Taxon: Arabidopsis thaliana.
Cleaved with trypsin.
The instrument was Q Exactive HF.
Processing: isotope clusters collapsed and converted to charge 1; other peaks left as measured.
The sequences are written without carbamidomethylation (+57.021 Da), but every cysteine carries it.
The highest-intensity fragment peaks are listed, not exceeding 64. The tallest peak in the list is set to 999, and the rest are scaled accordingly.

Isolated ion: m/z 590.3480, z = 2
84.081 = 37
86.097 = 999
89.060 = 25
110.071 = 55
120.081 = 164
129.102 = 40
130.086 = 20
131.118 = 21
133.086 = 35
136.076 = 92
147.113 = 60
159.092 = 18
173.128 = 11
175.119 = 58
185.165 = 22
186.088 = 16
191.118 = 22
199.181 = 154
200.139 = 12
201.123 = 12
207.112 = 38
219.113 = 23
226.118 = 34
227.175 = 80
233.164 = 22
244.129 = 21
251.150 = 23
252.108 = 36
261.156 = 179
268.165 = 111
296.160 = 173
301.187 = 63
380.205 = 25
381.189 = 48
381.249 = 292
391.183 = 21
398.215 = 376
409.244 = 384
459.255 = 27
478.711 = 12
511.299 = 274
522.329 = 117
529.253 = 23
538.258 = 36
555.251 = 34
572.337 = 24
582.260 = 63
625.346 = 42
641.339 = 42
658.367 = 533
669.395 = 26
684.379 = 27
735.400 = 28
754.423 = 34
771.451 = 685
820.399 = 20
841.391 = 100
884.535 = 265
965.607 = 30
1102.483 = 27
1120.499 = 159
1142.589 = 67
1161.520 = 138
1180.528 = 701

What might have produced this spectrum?
(pyro)-QAIILFIHNK (prob. 99%)

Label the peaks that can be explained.
84.08,immonium K-NH3
86.10,immonium L/I
110.07,immonium H
120.08,immonium F
129.10,y1-H2O
130.09,y1-NH3
147.11,y1
199.18,internal II-CO
227.18,internal II
244.13,y2-NH3
251.15,internal IH
252.11,internal HN
261.16,y2
268.17,a3
296.16,b3
380.21,y3-H2O
381.19,y3-NH3
381.25,a4
398.22,y3
409.24,b4
511.30,y4
522.33,b5
641.34,y5-NH3
658.37,y5
669.40,b6
754.42,y6-NH3
771.45,y6
884.54,y7

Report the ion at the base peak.
m/z 86.097 is labelled immonium L/I, which refers to the immonium ion of leucine or isoleucine.